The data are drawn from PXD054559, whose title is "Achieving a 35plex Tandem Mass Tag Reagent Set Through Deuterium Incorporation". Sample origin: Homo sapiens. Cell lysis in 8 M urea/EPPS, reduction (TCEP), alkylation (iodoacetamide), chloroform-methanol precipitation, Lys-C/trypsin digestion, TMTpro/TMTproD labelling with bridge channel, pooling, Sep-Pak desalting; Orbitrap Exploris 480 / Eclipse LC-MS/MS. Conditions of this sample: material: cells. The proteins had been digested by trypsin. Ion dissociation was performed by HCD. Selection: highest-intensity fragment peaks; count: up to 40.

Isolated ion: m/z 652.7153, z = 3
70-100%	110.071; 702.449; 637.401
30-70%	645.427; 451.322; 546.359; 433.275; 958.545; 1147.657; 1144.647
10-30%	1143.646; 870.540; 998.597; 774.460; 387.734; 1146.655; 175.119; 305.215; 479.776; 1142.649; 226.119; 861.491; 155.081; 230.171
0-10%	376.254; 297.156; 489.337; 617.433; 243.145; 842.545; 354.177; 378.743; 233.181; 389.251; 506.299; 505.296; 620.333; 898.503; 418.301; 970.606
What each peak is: {"y1": 451.322, "y2": 637.401, "y3": 774.460, "y3++": 387.734, "y4": 861.491, "y5": 958.545, "y5++": 479.776, "b1": 433.275, "b2": 546.359, "b3": 645.427, "b4": 702.449, "b6": 870.540, "b7": 998.597, "a3": 617.433, "a6": 842.545, "a7": 970.606, "int GP": 155.081, "int QP": 226.119, "int PAQ": 297.156, "int GPAQ": 354.177, "immonium H": 110.071, "cleaved tag": 305.215}
First choice: [TMTpro]-QLVGPAQPSHWK[TMTpro]
Estimated confidence: 99%
Competing matches: nothing close
PTMs: a TMTpro tag on the N-terminus and a TMTpro tag on K12; Elemental formula: C78[13C]14H144N20[15N]4O22; Error: +0.1 ppm; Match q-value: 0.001; Protein: Plectin (PLEC, Q15149); Residues: 966-977; Taxon: Homo sapiens; Measured neutral mass: 1955.124 Da; Order taken from the database: P5-A6